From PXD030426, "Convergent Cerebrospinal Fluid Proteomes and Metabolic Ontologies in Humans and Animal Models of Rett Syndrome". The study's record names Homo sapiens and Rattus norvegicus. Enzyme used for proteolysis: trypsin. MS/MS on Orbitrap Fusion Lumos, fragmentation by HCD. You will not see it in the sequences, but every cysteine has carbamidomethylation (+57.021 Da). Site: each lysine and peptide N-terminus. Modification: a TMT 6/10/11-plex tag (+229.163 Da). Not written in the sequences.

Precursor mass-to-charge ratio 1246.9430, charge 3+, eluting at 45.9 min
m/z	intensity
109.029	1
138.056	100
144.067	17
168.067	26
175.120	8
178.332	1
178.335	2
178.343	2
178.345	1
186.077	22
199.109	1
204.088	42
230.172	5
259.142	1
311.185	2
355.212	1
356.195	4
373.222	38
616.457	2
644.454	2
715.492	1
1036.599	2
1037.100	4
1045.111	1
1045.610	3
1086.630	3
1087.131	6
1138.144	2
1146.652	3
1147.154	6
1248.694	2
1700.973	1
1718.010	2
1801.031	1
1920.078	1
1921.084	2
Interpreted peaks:
* 138.056 = oxonium HexNAc fragment
* 144.067 = oxonium HexNAc fragment
* 168.067 = oxonium HexNAc-2H2O
* 175.120 = y1
* 186.077 = oxonium HexNAc-H2O
* 199.109 = internal PT
* 204.088 = oxonium HexNAc
* 230.172 = intact tag
* 259.142 = y2-NH3
* 355.212 = y3-H2O
* 356.195 = y3-NH3
* 373.222 = y3
* 616.457 = a2
* 644.454 = b2
* 715.492 = b3
* 1045.111 = Y0(2+)
* 1045.610 = Y0(2+)+i
* 1146.652 = Y1(2+)
* 1147.154 = Y1(2+)+i
Match: GKANSTGTLVITDPTR, glycosylated (about 1648 Da of glycan, composition uncertain), taking the precursor as the M+2 isotope peak
Match confidence: probable, 90%
Runners-up: none
Precursor neutral mass: 3737.807 Da